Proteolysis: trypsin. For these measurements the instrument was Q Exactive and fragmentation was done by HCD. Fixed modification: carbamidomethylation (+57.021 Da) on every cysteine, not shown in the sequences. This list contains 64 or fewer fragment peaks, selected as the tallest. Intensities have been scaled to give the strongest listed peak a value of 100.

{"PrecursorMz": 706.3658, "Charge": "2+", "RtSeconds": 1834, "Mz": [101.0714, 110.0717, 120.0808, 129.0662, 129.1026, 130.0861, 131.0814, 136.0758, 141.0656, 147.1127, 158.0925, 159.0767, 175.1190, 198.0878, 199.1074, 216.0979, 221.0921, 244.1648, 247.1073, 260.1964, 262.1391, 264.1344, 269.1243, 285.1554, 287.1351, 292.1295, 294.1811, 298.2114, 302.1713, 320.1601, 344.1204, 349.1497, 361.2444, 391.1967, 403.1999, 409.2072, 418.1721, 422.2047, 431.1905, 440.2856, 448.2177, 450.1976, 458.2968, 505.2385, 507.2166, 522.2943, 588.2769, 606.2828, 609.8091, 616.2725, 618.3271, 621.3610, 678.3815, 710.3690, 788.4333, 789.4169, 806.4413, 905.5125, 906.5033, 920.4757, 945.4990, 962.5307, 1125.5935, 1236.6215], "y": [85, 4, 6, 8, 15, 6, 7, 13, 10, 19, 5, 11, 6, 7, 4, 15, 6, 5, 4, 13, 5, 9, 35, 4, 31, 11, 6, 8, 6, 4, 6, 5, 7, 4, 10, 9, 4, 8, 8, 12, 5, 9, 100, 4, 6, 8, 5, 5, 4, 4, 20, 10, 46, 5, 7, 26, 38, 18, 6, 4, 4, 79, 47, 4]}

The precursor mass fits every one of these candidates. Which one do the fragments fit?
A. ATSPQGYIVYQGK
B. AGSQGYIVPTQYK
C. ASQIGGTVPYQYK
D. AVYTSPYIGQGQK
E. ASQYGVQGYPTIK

Result: E, ASQYGVQGYPTIK.

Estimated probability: 99%
Assigned peaks: 101.0714 Imm-Q | 129.1026 y1-H2O | 130.0861 y1-NH3 | 131.0814 a2 | 136.0758 Imm-Y | 141.0656 b2-H2O | 147.1127 y1 | 159.0767 b2 | 198.0878 int. SQ-H2O | 199.1074 int. PT | 216.0979 int. SQ | 221.0921 int. YG | 260.1964 y2 | 264.1344 int. QY-CO | 269.1243 b3-H2O | 285.1554 int. GVQ | 287.1351 b3 | 292.1295 int. QY | 320.1601 int. YGV | 349.1497 int. QYG | 361.2444 y3 | 422.2047 a4 | 440.2856 y4-H2O | 448.2177 int. QYGV | 450.1976 b4 | 458.2968 y4 | 507.2166 b5 | 588.2769 b6-H2O | 606.2828 b6 | 618.3271 y11-H2O 2+ | 621.3610 y5 | 678.3815 y6 | 788.4333 y7-H2O | 789.4169 y7-NH3 | 806.4413 y7 | 905.5125 y8 | 945.4990 y9-NH3 | 962.5307 y9 | 1125.5935 y10 | 1236.6215 y11-NH3